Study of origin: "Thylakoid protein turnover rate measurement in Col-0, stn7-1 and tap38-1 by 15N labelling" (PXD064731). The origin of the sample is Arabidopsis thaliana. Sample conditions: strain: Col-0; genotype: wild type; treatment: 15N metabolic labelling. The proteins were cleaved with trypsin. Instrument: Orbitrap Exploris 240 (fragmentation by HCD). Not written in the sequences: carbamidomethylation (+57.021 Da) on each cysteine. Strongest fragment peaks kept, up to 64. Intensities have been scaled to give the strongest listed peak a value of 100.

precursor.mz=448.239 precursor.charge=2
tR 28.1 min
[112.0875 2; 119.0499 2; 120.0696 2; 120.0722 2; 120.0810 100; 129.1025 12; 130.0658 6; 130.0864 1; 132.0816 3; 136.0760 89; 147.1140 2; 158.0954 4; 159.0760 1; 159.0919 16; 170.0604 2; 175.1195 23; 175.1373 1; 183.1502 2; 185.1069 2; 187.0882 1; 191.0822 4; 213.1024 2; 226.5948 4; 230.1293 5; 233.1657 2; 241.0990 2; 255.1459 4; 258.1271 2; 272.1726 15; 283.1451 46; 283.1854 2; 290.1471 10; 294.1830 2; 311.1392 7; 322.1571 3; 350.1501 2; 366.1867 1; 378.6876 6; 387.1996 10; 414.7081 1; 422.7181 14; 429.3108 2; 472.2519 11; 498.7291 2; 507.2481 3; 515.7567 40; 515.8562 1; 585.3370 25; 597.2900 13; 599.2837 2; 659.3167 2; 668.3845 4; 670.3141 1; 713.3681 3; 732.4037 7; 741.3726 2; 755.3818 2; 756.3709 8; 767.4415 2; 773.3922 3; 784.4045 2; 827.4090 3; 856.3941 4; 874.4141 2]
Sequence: YFIAEPR
Certainty: 95%
Could also be: none in contention
Elemental formula: C43H62N10O11; Bonds covered: 5 of 6; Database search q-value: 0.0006; Measured neutral mass: 894.463 Da; Residues the ladder does not order: A4-E5
What each peak is: imm. R-NH3 = 112.0875, imm. F = 120.0810, imm. Y = 136.0760, y1-NH3 = 158.0954, y1 = 175.1195, y2-NH3 = 255.1459, y2 = 272.1726, a2 = 283.1451, b2 = 311.1392, y4 = 472.2519, y5 = 585.3370, y6 = 732.4037